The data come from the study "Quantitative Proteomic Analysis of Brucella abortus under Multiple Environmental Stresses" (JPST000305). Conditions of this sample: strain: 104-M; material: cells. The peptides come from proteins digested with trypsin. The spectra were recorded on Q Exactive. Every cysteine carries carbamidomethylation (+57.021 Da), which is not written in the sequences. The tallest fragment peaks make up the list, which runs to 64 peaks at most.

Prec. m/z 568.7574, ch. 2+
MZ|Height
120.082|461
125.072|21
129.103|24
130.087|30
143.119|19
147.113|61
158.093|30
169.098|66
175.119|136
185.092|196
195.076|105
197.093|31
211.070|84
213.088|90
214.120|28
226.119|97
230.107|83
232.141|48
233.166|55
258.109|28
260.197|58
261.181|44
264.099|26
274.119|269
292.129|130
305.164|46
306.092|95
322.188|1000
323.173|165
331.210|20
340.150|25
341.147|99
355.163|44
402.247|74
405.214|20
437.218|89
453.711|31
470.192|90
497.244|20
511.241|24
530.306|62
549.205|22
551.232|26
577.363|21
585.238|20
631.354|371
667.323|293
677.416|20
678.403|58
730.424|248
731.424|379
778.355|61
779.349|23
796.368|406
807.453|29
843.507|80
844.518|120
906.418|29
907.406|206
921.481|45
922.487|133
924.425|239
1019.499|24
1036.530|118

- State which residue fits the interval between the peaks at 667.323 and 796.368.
  The gap equals 129.045 and corresponds to glutamate (E), which has a residue mass of 129.043.

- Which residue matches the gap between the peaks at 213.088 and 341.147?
  Observed 128.059, residue mass 128.059, matched to glutamine (Q).

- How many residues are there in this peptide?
  Number of residues: 9.

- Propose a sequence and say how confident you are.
  DPQEVMDFR
Estimated probability: 99%

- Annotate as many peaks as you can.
  120.08 -> imm. F, 158.09 -> y1-NH3, 175.12 -> y1, 185.09 -> a2, 195.08 -> b2-H2O, 213.09 -> b2, 226.12 -> int. PQ, 258.11 -> int. QE, 305.16 -> y2-NH3, 322.19 -> y2, 341.15 -> b3, 355.16 -> int. PQE, 437.22 -> y3, 453.71 -> y7-H2O 2+, 470.19 -> b4, 511.24 -> y8 2+, 551.23 -> y4-NH3, 667.32 -> y5, 778.36 -> y6-H2O, 779.35 -> y6-NH3, 796.37 -> y6, 906.42 -> y7-H2O, 907.41 -> y7-NH3, 924.43 -> y7
Apparently also in the isolation window: GSFLVTQAVGR, 2+, precursor 567.82. Ions: 232.14 -> y2, 292.13 -> b3, 331.21 -> y3, 402.25 -> y4, 405.21 -> b4, 530.31 -> y5, 631.35 -> y6, 730.42 -> y7, 843.51 -> y8